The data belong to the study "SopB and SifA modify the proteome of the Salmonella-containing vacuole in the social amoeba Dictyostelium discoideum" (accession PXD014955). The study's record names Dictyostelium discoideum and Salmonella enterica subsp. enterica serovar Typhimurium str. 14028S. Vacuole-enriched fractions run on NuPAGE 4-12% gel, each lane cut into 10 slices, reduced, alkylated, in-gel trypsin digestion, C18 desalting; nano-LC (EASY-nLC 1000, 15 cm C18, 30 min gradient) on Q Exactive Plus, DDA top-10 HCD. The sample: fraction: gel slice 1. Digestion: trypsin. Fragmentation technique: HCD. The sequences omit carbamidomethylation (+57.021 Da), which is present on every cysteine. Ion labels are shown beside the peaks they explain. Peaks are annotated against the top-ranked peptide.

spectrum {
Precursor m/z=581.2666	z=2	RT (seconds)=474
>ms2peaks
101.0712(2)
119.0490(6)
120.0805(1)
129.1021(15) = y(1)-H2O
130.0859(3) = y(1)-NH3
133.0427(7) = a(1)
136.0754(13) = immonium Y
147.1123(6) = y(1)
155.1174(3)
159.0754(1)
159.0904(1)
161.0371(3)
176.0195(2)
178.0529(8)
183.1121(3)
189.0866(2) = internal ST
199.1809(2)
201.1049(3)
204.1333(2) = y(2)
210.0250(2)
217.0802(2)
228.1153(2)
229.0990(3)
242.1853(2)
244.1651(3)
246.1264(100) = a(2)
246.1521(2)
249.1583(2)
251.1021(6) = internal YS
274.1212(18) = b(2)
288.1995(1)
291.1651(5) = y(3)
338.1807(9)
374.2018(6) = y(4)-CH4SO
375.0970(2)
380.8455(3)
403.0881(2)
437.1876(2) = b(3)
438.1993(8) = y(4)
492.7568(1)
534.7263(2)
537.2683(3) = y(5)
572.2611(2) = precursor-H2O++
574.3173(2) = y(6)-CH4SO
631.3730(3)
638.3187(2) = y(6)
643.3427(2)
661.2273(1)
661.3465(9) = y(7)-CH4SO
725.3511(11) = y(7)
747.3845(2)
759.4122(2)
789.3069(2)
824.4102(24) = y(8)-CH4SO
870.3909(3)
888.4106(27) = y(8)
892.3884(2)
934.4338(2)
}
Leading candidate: CIYSTVM[Oxidation]SGK
Match confidence: 99%
Also possible: none
Mods: oxidation on M7
Elemental formula: C48H80N12O17S2
Calculated mass: 1160.5206 Da
Protein match: Autophagy-related protein 27 (DDB_G0292610, Q54CZ8)
Taxon: Dictyostelium discoideum
Order not shown by the fragments: C1-I2